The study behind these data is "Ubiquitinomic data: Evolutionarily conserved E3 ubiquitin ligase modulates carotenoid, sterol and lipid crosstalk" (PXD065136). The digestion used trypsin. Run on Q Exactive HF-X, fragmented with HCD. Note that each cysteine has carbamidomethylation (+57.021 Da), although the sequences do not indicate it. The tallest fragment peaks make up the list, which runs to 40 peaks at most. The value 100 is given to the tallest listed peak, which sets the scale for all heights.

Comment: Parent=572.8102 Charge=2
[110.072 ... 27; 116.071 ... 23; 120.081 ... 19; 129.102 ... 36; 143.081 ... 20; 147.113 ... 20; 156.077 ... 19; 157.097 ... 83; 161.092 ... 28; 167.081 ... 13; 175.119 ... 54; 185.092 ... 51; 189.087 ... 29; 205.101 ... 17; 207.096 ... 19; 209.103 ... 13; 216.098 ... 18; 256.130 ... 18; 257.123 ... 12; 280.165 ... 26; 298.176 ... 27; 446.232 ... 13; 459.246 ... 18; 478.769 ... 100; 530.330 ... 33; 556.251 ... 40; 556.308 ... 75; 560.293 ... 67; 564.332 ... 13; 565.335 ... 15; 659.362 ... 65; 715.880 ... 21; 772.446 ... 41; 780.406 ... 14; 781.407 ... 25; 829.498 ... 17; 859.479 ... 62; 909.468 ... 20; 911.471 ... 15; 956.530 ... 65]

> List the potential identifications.
STPSLVTFHR
ID confidence: firm

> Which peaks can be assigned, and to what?
110.072	H immonium
120.081	F immonium
157.097	internal-PS-CO
161.092	a2
167.081	internal-PS-H2O
175.119	y1
185.092	internal-PS
189.087	b2
280.165	internal-PSL-H2O
298.176	internal-PSL
459.246	y3
478.769	y8++
560.293	y4
659.362	y5
772.446	y6
859.479	y7
956.530	y8

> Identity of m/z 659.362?
m/z 659.362 is due to y5, that is, the last 5 residues (VTFHR), charge 1+.